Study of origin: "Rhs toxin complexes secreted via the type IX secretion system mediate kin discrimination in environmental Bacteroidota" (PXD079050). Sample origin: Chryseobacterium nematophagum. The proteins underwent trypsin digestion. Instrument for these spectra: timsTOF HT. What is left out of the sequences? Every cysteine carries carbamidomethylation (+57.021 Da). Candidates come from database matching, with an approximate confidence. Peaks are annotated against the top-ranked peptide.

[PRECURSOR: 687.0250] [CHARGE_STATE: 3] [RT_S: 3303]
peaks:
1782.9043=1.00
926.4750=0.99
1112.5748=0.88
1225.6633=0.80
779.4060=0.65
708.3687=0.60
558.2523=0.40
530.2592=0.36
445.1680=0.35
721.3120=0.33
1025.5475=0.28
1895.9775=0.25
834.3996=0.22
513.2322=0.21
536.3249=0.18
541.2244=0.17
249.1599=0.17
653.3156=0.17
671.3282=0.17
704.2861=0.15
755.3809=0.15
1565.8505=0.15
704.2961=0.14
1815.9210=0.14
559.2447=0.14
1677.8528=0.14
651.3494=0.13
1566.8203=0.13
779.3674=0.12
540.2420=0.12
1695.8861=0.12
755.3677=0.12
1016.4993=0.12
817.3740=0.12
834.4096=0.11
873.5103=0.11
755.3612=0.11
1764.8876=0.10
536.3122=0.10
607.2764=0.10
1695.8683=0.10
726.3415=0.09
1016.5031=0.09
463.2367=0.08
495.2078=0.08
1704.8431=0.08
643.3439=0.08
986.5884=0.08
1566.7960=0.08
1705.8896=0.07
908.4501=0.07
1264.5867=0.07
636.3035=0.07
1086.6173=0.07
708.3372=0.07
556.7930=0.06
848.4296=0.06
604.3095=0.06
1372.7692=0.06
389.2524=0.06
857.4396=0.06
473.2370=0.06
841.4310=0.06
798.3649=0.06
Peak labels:
mz,ion
389.2524,y3 +NKK
536.3249,y4 +F
651.3494,y5 +D
708.3687,y6 +G
779.4060,y7 +A
926.4750,y8 +F
1025.5475,y9 +V
1112.5748,y10 +S
556.7930,y10^2+
1225.6633,y11 +I
1566.8203,y14 +NNI
1695.8683,y15 +E
848.4296,y15^2+
1782.9043,y16 +S
1895.9775,y17 +L
607.2764,b5
721.3120,b6 +N
834.3996,b7 +I
908.4501,y8-H2O
1677.8528,y15-H2O
1764.8876,y16-H2O
704.2861,b6-NH3
817.3740,b7-NH3
1016.5031,b9-H2O
249.1599,a2
445.1680,int SENN
First choice: YLSENNIISVFAGDFNKK - high
Modified residues: none
Formula: C94H143N23O29
Calculated mass: 2058.0422 Da
Precursor error: +5.3 ppm
Explained intensity: 64%
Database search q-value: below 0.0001
Observed mass: 2058.053 Da